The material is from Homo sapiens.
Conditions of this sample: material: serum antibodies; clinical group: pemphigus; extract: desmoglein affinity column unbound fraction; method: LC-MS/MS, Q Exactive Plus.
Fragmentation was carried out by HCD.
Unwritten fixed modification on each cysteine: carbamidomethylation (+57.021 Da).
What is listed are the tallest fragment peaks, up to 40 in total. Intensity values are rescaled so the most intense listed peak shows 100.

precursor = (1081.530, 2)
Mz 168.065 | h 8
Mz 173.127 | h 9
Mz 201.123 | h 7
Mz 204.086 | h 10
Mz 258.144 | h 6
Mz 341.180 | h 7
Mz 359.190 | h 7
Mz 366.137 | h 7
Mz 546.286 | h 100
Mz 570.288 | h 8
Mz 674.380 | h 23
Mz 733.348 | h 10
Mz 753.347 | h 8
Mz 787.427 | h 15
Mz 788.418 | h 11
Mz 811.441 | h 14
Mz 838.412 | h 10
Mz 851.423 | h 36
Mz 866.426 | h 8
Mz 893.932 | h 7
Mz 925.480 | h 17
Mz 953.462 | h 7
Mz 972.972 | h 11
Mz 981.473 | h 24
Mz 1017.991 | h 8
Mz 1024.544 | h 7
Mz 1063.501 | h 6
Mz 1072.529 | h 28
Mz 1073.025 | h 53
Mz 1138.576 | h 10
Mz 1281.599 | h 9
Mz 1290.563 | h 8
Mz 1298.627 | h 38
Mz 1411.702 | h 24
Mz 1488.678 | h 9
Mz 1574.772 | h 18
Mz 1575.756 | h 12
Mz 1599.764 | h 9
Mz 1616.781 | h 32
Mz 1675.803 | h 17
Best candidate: SLGTQTYICNVNHKPSNTK, 90%
Modified residues: only the fixed ones | Monoisotopic mass: 2161.0586 Da | Share of listed intensity explained: 78% | Cleavages seen: 13 of 18 | Residues whose order the peaks leave open: S1-L2, P15-K19
Ion assignments: 173.127 [a2] | 201.123 [b2] | 258.144 [b3] | 341.180 [b4-H2O] | 359.190 [b4] | 546.286 [y5] | 570.288 [b6-H2O] | 674.380 [y6] | 733.348 [b7-H2O] | 811.441 [y7] | 838.412 [y14^2+] | 893.932 [y15-NH3^2+] | 925.480 [y8] | 972.972 [y17-NH3^2+] | 981.473 [y17^2+] | 1024.544 [y9] | 1072.529 [prec-H2O^2+] | 1073.025 [prec-NH3^2+] | 1138.576 [y10] | 1281.599 [y11-NH3] | 1298.627 [y11] | 1411.702 [y12] | 1488.678 [b13] | 1574.772 [y13] | 1599.764 [b14-NH3] | 1616.781 [b14] | 1675.803 [y14]